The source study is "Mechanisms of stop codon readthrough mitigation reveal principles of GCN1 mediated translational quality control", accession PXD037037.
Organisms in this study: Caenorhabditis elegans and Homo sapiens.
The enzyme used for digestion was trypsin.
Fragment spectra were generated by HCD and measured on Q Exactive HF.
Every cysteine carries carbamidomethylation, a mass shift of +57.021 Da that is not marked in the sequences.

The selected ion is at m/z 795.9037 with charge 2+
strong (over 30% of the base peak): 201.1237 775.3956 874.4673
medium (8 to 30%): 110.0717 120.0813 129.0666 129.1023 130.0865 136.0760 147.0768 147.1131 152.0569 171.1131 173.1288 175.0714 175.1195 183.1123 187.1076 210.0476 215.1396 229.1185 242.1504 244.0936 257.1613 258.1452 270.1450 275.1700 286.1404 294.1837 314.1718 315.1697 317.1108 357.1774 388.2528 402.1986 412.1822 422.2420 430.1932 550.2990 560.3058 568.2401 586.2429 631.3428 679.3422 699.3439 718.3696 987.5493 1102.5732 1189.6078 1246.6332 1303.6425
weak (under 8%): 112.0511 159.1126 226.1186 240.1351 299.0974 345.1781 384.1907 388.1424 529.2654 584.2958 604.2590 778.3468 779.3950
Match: SSLGGSDLVGSAGDIQK, confident, 99%
PTMs: none
Mass error: +2.0 ppm
Matched intensity: 68%
Bond coverage: 14 of 16
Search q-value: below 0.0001
Protein match: Ground-like domain-containing protein (grd-10, O44471)
Residues: 41-57
Observed mass: 1589.793 Da
Labelled peaks:
  129.07 int AG
  129.10 y1-H2O
  130.09 y1-NH3
  147.08 a2
  147.11 y1
  171.11 int LG
  173.13 int SL-CO
  175.07 b2
  183.11 int SL-H2O
  201.12 int SL
  229.12 int DL
  242.15 int IQ
  244.09 int AGD
  257.16 y2-H2O
  258.15 y2-NH3
  270.15 b3-H2O
  275.17 y2
  286.14 int GDI
  317.11 int GGSD
  345.18 b4
  357.18 int DIQ
  384.19 b5-H2O
  388.25 y3
  402.20 b5
  560.31 y5
  586.24 b7-H2O
  604.26 b7
  631.34 y6
  718.37 y7
  775.40 y8
  874.47 y9
  987.55 y10
  1102.57 y11
  1189.61 y12
  1246.63 y13
  1303.64 y14